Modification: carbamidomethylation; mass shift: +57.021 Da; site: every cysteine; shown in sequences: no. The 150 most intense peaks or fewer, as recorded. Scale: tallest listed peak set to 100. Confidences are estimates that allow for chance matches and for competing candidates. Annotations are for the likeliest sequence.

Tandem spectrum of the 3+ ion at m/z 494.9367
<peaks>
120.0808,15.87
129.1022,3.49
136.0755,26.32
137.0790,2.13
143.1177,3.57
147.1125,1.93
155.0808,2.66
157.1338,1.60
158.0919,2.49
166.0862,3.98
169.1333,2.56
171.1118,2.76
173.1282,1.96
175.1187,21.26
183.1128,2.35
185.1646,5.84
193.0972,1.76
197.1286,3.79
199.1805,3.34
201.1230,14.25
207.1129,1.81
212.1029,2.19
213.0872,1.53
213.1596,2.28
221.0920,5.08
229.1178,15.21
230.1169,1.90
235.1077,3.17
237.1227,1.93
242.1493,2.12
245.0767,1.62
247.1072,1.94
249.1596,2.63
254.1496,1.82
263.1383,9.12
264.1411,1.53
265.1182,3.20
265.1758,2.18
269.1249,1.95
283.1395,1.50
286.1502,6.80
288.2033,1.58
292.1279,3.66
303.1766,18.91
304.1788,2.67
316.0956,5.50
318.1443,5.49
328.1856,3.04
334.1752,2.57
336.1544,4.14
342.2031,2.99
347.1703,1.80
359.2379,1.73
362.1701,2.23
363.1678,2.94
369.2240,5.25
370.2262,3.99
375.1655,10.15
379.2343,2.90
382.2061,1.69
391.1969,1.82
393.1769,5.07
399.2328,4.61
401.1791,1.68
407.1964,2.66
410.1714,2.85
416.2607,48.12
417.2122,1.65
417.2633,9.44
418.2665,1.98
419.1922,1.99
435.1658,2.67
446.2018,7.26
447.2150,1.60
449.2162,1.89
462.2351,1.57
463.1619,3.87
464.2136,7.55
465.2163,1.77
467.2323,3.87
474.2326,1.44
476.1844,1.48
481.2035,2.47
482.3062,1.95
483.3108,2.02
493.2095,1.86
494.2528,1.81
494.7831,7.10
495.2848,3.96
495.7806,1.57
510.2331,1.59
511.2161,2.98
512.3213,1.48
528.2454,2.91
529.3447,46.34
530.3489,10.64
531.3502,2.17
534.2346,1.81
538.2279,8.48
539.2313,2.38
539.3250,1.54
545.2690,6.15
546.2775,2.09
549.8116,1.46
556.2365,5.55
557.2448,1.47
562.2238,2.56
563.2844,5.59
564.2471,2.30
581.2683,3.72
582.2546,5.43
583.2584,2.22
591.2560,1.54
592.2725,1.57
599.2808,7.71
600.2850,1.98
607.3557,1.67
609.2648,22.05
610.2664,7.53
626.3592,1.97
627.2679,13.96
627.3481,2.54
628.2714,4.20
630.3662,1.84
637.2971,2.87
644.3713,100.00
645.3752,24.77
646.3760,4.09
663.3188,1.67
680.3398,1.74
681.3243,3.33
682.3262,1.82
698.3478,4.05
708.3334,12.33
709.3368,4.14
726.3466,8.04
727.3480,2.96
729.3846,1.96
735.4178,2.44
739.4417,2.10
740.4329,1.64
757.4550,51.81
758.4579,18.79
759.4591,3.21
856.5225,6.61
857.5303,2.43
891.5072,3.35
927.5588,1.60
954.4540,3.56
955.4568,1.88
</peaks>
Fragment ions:
y1 175.12
y2 303.18
y3 416.26
y4 529.34
y4(2+) 265.18
y5 644.37
y6 757.46
y6(2+) 379.23
y7 856.52
y8 927.56
b2 221.09
b3 292.13
b4 393.18
b5 556.24
b7 726.35
b9 954.45
y1-NH3 158.09
y2-NH3 286.15
y3-NH3 399.23
y4-NH3 512.32
y5-H2O 626.36
y5-NH3 627.35
y6-H2O 739.44
y6-NH3 740.43
b4-H2O 375.17
b5-H2O 538.23
b6-H2O 609.26
b7-H2O 708.33
a2 193.10
a5 528.25
a7 698.35
int(AV-CO) 143.12
int(AV) 171.11
int(VL-CO) 185.16
int(LD-CO) 201.12
int(YA-CO) 207.11
int(VL) 213.16
int(LD) 229.12
int(YA) 235.11
int(TY-CO) 237.12
int(LQ) 242.15
int(TY-H2O) 247.11
int(TY) 265.12
int(ATY-H2O) 318.14
int(VLD) 328.19
int(YAV) 334.18
int(ATY) 336.15
int(LDI) 342.20
Y immonium 136.08
Y immonium iso1 137.08
y2 iso1 304.18
y3 iso1 417.26
y3 iso2 418.27
y4 iso1 530.35
y4 iso2 531.35
b5-H2O iso1 539.23
b5 iso1 557.24
b6-H2O iso1 610.27
y5 iso1 645.38
y5 iso2 646.38
b7-H2O iso1 709.34
b7 iso1 727.35
y6 iso1 758.46
y6 iso2 759.46
y7 iso1 857.53
b9 iso1 955.46
Interpretation: YGATYAVLDILQR
Probability: 0.99
Other candidates: none found
Mods: none | Molecular formula: C68H107N17O20 | Calculated mass: 1481.7878 Da | Precursor mass error: +0.3 ppm | Share of listed intensity explained: 71% | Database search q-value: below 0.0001 | Residues whose order the peaks leave open: Y1-G2

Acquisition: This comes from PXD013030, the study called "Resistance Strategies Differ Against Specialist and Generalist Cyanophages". The sample: organism: Synechococcus; treatment: cyanophage infection. The protein sample was treated with trypsin for digestion. Run on Q Exactive, fragmented with HCD.